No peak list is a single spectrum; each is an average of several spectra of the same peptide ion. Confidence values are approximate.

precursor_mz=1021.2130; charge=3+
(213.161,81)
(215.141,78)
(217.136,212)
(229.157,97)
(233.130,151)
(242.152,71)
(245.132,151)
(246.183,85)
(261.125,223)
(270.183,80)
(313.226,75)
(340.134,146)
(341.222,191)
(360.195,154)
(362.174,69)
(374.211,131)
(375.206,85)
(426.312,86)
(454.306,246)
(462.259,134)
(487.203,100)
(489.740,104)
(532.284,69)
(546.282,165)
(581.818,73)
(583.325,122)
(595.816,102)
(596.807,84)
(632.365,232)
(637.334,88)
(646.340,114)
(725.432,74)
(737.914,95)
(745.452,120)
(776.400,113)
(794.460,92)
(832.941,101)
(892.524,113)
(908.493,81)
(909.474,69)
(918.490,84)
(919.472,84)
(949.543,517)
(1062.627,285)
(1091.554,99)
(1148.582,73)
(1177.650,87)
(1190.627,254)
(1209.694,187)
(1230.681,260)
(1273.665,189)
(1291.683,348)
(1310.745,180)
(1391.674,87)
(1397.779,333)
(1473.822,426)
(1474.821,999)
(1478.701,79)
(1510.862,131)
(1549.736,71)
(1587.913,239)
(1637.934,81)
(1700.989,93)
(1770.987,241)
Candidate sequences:
* GGIHKDGPTDLVTPYLSTFLGFIGITDVK	0.99
Modified residues: none | Matched intensity: 51% | Cleavages seen: 15 of 28 | Species: Escherichia coli | Order not shown by the fragments: G1-D10, P14-Y15, G24-I25, T26-D27, V28-K29
Labelled peaks:
y2	246.183
y4	462.259
y6	632.365
y7	745.452
y8	892.524
y9	949.543
y10	1062.627
y11	1209.694
y12	1310.745
y13	1397.779
y14	1510.862
y16	1770.987
b10(2+)	489.740
b11	1091.554
b11(2+)	546.282
b12	1190.627
b12(2+)	595.816
b13	1291.683
b13(2+)	646.340
b15(2+)	776.400
b16(2+)	832.941
y2-17	229.157
b13-18	1273.665
b13-18(2+)	637.334
internal LV	213.161
internal IT	215.141
internal PY-28	233.130
internal PY	261.125
internal TPY	362.174
internal PYL	374.211
internal GFIG	375.206

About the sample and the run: The sample is from Escherichia coli. The experiment used HCD for fragmentation.